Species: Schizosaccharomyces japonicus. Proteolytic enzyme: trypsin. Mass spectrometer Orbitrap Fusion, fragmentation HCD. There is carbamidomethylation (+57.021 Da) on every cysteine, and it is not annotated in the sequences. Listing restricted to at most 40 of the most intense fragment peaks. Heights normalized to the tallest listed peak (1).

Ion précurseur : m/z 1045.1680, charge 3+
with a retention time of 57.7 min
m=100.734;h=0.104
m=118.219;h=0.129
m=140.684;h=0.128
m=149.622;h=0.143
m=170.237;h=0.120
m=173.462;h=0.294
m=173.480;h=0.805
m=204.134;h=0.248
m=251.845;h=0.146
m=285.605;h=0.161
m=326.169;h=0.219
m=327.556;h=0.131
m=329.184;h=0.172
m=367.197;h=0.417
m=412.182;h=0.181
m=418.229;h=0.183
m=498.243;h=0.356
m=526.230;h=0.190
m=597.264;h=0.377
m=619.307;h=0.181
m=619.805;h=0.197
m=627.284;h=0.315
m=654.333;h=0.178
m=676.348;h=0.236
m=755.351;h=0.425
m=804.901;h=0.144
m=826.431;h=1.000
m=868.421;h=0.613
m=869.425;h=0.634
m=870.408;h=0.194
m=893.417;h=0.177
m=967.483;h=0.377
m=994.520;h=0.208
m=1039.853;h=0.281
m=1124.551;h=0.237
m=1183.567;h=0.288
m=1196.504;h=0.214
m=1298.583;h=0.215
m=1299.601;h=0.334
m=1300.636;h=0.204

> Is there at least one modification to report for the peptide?
No, none.

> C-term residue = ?
K, that is, lysine.

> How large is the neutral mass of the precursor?
3132.482 Da, where the mass equals 3 times (m/z − 1.00728).

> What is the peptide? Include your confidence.
KAEPVETAPAENLQEEVDSEVLQEMYGK
Estimated confidence: high, 99%
Alternative assignments: none

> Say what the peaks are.
204.134 [y2], 326.169 [int. EPV], 329.184 [b3], 367.197 [y3], 412.182 [int. PAEN], 498.243 [y4], 619.307 [b12++], 619.805 [b12++ isotope], 627.284 [y5], 654.333 [b6], 755.351 [y6], 826.431 [b8], 868.421 [y7], 869.425 [y7 isotope], 967.483 [y8], 994.520 [b10], 1124.551 [b21-H2O++], 1183.567 [y10], 1298.583 [y11]

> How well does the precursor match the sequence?
Calculated m/z: 1045.1676; error: +0.4 ppm.

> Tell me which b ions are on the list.
b3, b6, b8, b10 and b12.

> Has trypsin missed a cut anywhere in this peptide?
The chain stayed uncut after K1, which makes 1.